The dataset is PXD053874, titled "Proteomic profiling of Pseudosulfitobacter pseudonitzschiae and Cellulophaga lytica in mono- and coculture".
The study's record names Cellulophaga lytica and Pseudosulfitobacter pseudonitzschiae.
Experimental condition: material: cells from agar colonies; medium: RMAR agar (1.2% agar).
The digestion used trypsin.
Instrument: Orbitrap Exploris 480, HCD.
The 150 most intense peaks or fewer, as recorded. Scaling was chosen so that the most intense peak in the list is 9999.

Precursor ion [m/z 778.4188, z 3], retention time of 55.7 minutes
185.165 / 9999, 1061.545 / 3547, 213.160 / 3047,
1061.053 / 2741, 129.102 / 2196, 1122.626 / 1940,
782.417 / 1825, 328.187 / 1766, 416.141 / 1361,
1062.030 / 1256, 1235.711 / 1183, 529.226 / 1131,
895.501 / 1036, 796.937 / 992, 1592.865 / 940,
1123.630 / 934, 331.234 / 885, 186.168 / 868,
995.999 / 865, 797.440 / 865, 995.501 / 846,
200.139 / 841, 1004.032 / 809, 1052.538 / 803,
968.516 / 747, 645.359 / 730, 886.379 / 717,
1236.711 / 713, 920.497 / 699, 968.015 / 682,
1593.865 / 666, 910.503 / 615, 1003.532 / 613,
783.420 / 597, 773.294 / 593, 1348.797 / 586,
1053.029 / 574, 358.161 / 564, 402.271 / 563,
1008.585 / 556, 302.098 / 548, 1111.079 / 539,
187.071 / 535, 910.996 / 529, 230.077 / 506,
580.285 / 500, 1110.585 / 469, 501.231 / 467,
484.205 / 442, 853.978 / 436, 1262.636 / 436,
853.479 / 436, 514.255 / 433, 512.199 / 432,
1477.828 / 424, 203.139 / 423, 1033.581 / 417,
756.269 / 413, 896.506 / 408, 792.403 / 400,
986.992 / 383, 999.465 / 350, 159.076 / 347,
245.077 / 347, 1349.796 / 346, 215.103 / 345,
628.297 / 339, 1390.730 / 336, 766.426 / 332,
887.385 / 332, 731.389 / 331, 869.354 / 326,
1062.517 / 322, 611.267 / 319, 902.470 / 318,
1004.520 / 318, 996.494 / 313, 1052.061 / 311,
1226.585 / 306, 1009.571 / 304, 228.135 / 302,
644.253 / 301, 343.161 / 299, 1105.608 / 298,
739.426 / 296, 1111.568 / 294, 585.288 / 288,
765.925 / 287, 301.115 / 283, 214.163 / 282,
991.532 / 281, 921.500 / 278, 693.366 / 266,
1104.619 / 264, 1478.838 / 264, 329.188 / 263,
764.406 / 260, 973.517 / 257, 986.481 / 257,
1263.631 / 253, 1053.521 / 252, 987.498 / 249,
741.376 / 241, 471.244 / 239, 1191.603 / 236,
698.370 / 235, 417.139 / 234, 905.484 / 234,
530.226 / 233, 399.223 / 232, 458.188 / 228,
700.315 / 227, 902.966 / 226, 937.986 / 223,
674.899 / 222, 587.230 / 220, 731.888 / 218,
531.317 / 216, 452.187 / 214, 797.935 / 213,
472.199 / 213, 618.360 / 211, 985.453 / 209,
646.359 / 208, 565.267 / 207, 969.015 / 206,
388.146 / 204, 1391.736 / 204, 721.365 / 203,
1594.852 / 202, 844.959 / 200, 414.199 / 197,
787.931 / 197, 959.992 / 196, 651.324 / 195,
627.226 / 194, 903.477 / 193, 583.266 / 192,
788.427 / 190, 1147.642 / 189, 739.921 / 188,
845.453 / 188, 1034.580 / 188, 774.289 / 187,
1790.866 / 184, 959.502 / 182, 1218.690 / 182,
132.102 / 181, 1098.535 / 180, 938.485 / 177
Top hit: LVDADNIDELINLLHNEAKAI
Probability correct: 0.99
Modified residues: none | Molecular formula: C102H169N27O35 | Mass error: +3.1 ppm | Explained intensity: 69% | Backbone bonds with an ion: 20 of 20 | Protein match: Electron transfer flavoprotein subunit beta (Celly_1955, F0RD76) | Taxon: Cellulophaga lytica
Labelled peaks: 132.102 is y(1), 203.139 is y(2), 331.234 is y(3), 402.271 is y(4), 531.317 is y(5), 645.359 is y(6), 782.417 is y(7), 895.501 is y(8), 1008.585 is y(9), 1122.626 is y(10), 1235.711 is y(11), 618.360 is y(11)^2+, 1348.797 is y(12), 674.899 is y(12)^2+, 1477.828 is y(13), 739.426 is y(13)^2+, 1592.865 is y(14), 796.937 is y(14)^2+, 853.479 is y(15)^2+, 910.503 is y(16)^2+, 968.015 is y(17)^2+, 1003.532 is y(18)^2+, 1061.053 is y(19)^2+, 1110.585 is y(20)^2+, 213.160 is b(2), 328.187 is b(3), 399.223 is b(4), 514.255 is b(5), 628.297 is b(6), 741.376 is b(7), 985.453 is b(9), 1098.535 is b(10), 764.406 is y(7)-H2O, 1104.619 is y(10)-H2O, 1105.608 is y(10)-NH3, 1218.690 is y(11)-NH3, 787.931 is y(14)-H2O^2+, 959.502 is y(17)-NH3^2+, 1052.538 is y(19)-NH3^2+, 611.267 is b(6)-NH3, 185.165 is a(2), 159.076 is internal DA-CO, 187.071 is internal DA, 200.139 is internal AK, 215.103 is internal VD, 228.135 is internal NI, 230.077 is internal DN, 245.077 is internal DE, 301.115 is internal ADN, 302.098 is internal DAD, 343.161 is internal DNI, 358.161 is internal IDE, 414.199 is internal ADNI, 416.141 is internal DADN, 452.187 is internal HNEA, 458.188 is internal DNID, 471.244 is internal IDEL, 186.168 is a(2) iso1, 214.163 is b(2) iso1, 329.188 is b(3) iso1, 646.359 is y(6) iso1, 739.921 is y(13)^2+ iso1, 783.420 is y(7) iso1, 788.427 is y(14)-H2O^2+ iso1, 797.440 is y(14)^2+ iso1, 797.935 is y(14)^2+ iso2, 853.978 is y(15)^2+ iso1, 896.506 is y(8) iso1, 910.996 is y(16)^2+ iso1, 968.516 is y(17)^2+ iso1, 969.015 is y(17)^2+ iso2, 1004.032 is y(18)^2+ iso1, 1061.545 is y(19)^2+ iso1, 1111.079 is y(20)^2+ iso1, 1123.630 is y(10) iso1, 1236.711 is y(11) iso1, 1349.796 is y(12) iso1, 1478.838 is y(13) iso1, 1593.865 is y(14) iso1